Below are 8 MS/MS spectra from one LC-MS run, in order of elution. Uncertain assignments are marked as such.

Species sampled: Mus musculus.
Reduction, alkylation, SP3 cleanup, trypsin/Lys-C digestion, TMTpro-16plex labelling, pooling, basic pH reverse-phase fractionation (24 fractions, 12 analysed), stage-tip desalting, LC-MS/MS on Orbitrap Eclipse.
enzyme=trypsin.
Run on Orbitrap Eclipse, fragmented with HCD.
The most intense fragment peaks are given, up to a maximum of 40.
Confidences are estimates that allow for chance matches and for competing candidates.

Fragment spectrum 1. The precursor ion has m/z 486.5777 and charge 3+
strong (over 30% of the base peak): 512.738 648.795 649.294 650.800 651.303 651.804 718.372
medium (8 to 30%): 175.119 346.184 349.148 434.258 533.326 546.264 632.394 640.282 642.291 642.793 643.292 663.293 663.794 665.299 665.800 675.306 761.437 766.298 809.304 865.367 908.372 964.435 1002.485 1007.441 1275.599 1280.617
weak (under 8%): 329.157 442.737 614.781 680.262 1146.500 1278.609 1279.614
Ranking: {"(+304.21)-EVVEEAENGR and a sodium ion in place of a proton (+21.982 Da), position not fixed by the fragments": "highly likely"}
Interpreted peaks:
  175.119 y1
  329.157 y3-NH3
  346.184 y3
  349.148 y6++
  434.258 b1
  512.738 y9++
  533.326 b2
  546.264 y5
  632.394 b3
  680.262 y6-NH3
  761.437 b4
  809.304 y7-NH3
  908.372 y8-NH3
  1007.441 y9-NH3

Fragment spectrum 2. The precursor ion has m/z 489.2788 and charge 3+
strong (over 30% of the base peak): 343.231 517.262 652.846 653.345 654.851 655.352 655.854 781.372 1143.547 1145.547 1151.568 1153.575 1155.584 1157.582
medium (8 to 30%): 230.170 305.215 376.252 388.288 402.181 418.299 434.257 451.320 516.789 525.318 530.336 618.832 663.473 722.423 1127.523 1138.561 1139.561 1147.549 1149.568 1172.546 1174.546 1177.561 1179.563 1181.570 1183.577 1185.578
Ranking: unassigned

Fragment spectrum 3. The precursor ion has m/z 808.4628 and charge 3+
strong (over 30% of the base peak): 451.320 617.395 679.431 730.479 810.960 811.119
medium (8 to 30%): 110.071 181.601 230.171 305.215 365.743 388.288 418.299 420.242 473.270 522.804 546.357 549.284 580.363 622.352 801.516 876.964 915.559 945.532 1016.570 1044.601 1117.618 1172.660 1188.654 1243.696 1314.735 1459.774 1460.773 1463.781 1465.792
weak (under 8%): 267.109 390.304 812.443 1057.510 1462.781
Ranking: {"(+304.21)-GYGLLHTAAASGQ(+0.98)IEVVK(+304.21)": "less likely", "(+304.21)-LSHLTLHQRTHTNEK(+304.21)": "less likely"}
Interpreted peaks (first sequence):
  110.071 immonium H
  451.320 y1
  473.270 b6++
  945.532 b6
  1117.618 b8
  1188.654 b9

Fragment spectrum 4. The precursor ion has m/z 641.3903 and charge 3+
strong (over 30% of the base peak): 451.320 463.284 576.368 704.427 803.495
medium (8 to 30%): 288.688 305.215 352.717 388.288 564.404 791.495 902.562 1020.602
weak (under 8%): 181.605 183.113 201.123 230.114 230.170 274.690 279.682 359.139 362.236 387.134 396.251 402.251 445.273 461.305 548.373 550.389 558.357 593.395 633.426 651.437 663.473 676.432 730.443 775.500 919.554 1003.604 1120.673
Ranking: {"(+304.21)-GTIQVVTQGT(-18.01)SLK(+304.21)": "more likely than not", "(+304.21)-GTIQVVTQGTS(-18.01)LK(+304.21)": "less likely"}
Positional isomers that this scan does not fully resolve.
Interpreted peaks (first sequence):
  183.113 int VT-H2O
  201.123 int VT
  230.114 int TQ
  305.215 whole tag
  362.236 b1
  396.251 y5++
  445.273 b2-H2O
  451.320 y1
  463.284 b2
  548.373 a3
  558.357 b3-H2O
  564.404 y2
  576.368 b3
  633.426 y3-H2O
  651.437 y3
  676.432 a4
  704.427 b4
  730.443 y11++
  775.500 a5
  791.495 y5
  803.495 b5
  902.562 b6
  919.554 y6
  1003.604 b7
  1020.602 y7

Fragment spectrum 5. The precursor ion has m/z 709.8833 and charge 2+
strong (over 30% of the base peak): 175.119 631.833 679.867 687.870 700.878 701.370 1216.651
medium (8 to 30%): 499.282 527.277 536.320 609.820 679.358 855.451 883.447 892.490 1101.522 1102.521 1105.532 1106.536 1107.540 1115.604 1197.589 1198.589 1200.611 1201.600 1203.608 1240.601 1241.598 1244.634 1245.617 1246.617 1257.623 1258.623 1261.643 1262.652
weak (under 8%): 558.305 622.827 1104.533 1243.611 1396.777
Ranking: {"(+304.21)-AELNEFLTR, carrying a sodium ion in place of a proton (+21.982 Da) at an undetermined site": "less likely"}
Interpreted peaks:
  175.119 y1
  499.282 a2
  527.277 b2
  536.320 y4
  700.878 prec-H2O++
  701.370 prec-NH3++
  855.451 a5
  883.447 b5
  892.490 y7

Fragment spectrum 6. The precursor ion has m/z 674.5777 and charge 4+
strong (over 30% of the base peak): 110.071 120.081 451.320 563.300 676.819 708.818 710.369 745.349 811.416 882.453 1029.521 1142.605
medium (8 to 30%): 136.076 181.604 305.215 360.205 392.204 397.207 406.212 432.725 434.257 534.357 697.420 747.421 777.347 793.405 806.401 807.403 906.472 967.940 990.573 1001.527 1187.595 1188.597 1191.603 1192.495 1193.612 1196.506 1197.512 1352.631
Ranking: {"(+304.21)-EEFTAFLHPEEYDYM(+15.99)K(+304.21), carrying a sodium ion in place of a proton (+21.982 Da) at an undetermined site": "highly likely"}
Interpreted peaks:
  110.071 immonium H
  120.081 immonium F
  136.076 immonium Y
  305.215 whole tag
  434.257 b1
  451.320 y1
  534.357 y2-CH4SO
  563.300 b2
  676.819 y8-CH4SO++
  697.420 y3-CH4SO
  708.818 y8++
  710.369 b3
  745.349 y9-CH4SO++
  777.347 y9++
  793.405 b4-H2O
  811.416 b4
  882.453 b5
  967.940 b13++
  1001.527 a6
  1029.521 b6
  1142.605 b7
  1352.631 y8-CH4SO

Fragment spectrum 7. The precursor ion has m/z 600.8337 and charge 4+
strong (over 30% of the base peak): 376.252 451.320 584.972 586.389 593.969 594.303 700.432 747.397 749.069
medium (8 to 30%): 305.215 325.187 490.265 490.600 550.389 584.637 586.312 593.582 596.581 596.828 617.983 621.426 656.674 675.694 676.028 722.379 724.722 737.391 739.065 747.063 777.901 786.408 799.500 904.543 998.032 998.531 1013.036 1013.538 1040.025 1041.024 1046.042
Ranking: {"(+304.21)-APLNVQFSSPLPGEAVK(+304.21), carrying a calcium ion in place of two protons (+37.947 Da) at an undetermined site": "highly likely"}
Interpreted peaks:
  305.215 whole tag
  325.187 int PLN
  376.252 b1
  451.320 y1
  550.389 y2
  586.389 b3
  596.581 prec-NH3++++
  596.828 prec-NH3++++ isotope
  621.426 y3
  700.432 b4
  737.391 y11++
  799.500 b5
  1013.036 y16++
  1013.538 y16++ isotope

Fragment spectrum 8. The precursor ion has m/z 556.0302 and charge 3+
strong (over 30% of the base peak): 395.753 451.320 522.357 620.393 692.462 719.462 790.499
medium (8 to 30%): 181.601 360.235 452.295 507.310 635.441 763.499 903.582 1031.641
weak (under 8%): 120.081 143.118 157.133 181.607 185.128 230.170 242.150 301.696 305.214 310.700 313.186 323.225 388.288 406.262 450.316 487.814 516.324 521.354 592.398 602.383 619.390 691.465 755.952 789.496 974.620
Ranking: {"(+304.21)-TTLVALAGLAK(+304.21)": "almost certain"}
Modified residues: a TMTpro tag on the N-terminus and a TMTpro tag on K11
Formula: C64[13C]14H138N14[15N]4O20
Calculated mass: 1665.0686 Da
Interpreted peaks:
  157.133 int AL-CO
  185.128 int AL
  242.150 int LAG
  305.214 whole tag
  313.186 int ALAG
  406.262 b1
  451.320 y1
  507.310 b2
  522.357 y2
  592.398 a3
  602.383 b3-H2O
  620.393 b3
  635.441 y3
  691.465 a4
  692.462 y4
  719.462 b4
  763.499 y5
  790.499 b5
  903.582 b6
  974.620 b7
  1031.641 b8